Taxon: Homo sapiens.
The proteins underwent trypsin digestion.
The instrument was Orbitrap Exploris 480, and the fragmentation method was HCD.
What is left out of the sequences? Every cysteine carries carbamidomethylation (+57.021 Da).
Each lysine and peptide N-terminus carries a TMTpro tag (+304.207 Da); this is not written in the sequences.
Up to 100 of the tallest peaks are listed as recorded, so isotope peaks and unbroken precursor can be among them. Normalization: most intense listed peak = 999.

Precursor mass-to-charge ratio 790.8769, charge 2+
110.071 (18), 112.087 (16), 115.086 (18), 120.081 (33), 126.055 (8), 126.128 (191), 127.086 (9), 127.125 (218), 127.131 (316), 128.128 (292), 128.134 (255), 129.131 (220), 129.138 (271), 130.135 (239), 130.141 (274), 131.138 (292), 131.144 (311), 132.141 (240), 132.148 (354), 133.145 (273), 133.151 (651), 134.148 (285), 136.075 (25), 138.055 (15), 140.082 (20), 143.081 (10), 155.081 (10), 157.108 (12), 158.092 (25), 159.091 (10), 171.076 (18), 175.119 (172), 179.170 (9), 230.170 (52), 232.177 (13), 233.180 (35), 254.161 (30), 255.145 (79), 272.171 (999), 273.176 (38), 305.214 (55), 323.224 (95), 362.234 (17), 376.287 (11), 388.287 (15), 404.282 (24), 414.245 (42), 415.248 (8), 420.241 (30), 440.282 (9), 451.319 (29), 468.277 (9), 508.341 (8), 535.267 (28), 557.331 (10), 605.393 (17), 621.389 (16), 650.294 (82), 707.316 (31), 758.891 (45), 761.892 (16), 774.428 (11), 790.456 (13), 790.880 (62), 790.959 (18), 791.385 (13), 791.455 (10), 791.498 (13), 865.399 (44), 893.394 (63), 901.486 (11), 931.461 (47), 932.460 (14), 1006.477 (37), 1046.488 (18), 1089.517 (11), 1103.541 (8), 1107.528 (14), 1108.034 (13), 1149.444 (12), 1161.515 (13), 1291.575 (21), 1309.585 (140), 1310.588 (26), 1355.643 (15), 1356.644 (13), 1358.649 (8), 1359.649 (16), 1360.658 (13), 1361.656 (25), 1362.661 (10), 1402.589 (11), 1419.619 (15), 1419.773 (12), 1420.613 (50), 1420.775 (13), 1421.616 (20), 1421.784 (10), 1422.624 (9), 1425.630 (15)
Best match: DN(deam)DGWLTSDPR - almost certain
PTMs: deamidation on N2 | Formula: C61[13C]7H102N16[15N]2O25 | Cleavages seen: 9 of 10 | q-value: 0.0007 | Protein's organism: Homo sapiens | Residues the ladder does not order: S8-D9
Peak annotations: [(112.087, "Imm-R-NH3"), (126.128, "reporter ion"), (127.125, "reporter ion"), (127.131, "reporter ion"), (128.128, "reporter ion"), (128.134, "reporter ion"), (129.131, "reporter ion"), (129.138, "reporter ion"), (130.135, "reporter ion"), (130.141, "reporter ion"), (131.138, "reporter ion"), (131.144, "reporter ion"), (132.141, "reporter ion"), (132.148, "reporter ion"), (133.145, "reporter ion"), (133.151, "reporter ion"), (134.148, "reporter ion"), (157.108, "y1-H2O"), (158.092, "y1-NH3"), (159.091, "Imm-W"), (175.119, "y1"), (254.161, "y2-H2O"), (255.145, "y2-NH3"), (272.171, "y2"), (273.176, "y2 iso1"), (305.214, "tag ion"), (420.241, "b1"), (535.267, "b2"), (650.294, "b3"), (707.316, "b4"), (790.880, "precursor 2+"), (791.385, "precursor 2+ iso1"), (865.399, "a5"), (893.394, "b5"), (931.461, "y8"), (932.460, "y8 iso1"), (1006.477, "b6"), (1046.488, "y9"), (1089.517, "b7-H2O"), (1107.528, "b7"), (1161.515, "y10"), (1291.575, "b9-H2O"), (1309.585, "b9"), (1310.588, "b9 iso1")]